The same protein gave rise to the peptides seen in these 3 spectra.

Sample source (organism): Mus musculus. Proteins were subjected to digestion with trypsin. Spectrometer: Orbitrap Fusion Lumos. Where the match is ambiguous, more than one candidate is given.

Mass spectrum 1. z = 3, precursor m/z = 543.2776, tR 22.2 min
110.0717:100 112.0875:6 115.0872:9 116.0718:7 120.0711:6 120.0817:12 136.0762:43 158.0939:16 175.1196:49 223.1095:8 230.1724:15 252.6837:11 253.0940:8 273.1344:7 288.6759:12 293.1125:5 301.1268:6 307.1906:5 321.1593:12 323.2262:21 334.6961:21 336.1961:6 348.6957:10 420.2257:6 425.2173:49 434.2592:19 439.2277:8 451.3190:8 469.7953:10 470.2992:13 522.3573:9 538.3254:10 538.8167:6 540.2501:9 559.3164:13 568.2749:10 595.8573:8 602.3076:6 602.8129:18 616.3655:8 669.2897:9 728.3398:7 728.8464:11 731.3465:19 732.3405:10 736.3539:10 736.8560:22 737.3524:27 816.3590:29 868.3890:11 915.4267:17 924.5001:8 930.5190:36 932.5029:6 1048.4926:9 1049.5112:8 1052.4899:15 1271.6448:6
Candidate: (+304.21)-RDHVFEDSYR
Est. probability: 0.99
Matched peaks: 175.1196 y1, 425.2173 y3, 540.2501 y4, 669.2897 y5, 816.3590 y6, 915.4267 y7, 1052.4899 y8, 288.6759 b2++, 602.3076 b7++, 158.0939 y1-NH3, 321.1593 y2-NH3, 559.3164 b2-NH3, 348.6957 b3-NH3++, 253.0940 int(DH), 110.0717 immonium H, 112.0875 immonium R-NH3, 120.0817 immonium F, 136.0762 immonium Y

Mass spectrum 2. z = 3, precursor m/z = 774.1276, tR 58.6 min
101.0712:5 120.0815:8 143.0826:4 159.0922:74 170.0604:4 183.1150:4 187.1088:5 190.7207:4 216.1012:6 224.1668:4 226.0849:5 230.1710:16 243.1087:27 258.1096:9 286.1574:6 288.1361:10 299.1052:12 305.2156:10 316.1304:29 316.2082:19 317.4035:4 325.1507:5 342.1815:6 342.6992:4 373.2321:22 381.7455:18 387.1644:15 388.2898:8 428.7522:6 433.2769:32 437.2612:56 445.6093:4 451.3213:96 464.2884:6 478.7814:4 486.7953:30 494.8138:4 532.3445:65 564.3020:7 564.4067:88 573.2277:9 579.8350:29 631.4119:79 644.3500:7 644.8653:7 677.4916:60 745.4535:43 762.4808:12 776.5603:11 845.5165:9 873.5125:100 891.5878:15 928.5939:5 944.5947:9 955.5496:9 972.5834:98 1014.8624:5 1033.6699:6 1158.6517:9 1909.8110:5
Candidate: (+304.21)-QVVNQVWEAADVLIK(+304.21)
Est. probability: 0.99
Matched peaks: 451.3213 y1, 564.4067 y2, 677.4916 y3, 776.5603 y4, 891.5878 y5, 1033.6699 y7, 433.2769 b1, 532.3445 b2, 631.4119 b3, 745.4535 b4, 873.5125 b5, 972.5834 b6, 955.5496 b6-NH3, 845.5165 a5, 944.5947 a6, 143.0826 int(AA), 243.1087 int(NQ), 258.1096 int(AAD), 286.1574 int(VW), 288.1361 int(WE-CO), 316.1304 int(WE), 342.1815 int(VNQ), 101.0712 immonium Q, 159.0922 immonium W, 305.2156 cleaved tag

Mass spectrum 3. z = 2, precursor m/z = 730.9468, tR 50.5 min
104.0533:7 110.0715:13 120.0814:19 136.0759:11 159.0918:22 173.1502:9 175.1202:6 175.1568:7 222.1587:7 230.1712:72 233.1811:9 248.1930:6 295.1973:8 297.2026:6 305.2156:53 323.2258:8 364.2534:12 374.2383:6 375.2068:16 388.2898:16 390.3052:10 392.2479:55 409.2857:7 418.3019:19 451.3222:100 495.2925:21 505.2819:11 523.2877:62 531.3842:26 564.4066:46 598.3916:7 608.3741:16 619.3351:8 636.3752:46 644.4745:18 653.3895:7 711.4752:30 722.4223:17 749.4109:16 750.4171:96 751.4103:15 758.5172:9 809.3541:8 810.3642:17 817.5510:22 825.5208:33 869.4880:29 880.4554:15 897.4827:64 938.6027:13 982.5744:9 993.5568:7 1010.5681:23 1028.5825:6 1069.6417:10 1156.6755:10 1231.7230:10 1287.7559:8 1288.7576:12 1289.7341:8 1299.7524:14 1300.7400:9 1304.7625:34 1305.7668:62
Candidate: (+304.21)-SMLNFLK(+304.21)
Est. probability: 0.99
Matched peaks: 451.3222 y1, 564.4066 y2, 711.4752 y3, 825.5208 y4, 938.6027 y5, 1069.6417 y6, 392.2479 b1, 523.2877 b2, 636.3752 b3, 750.4171 b4, 897.4827 b5, 1010.5681 b6, 505.2819 b2-H2O, 880.4554 b5-NH3, 364.2534 a1, 495.2925 a2, 608.3741 a3, 722.4223 a4, 869.4880 a5, 982.5744 a6, 375.2068 int(LNF), 104.0533 immonium M, 120.0814 immonium F, 305.2156 cleaved tag

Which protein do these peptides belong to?
E3 ubiquitin-protein ligase HUWE1 (Huwe1, Q7TMY8).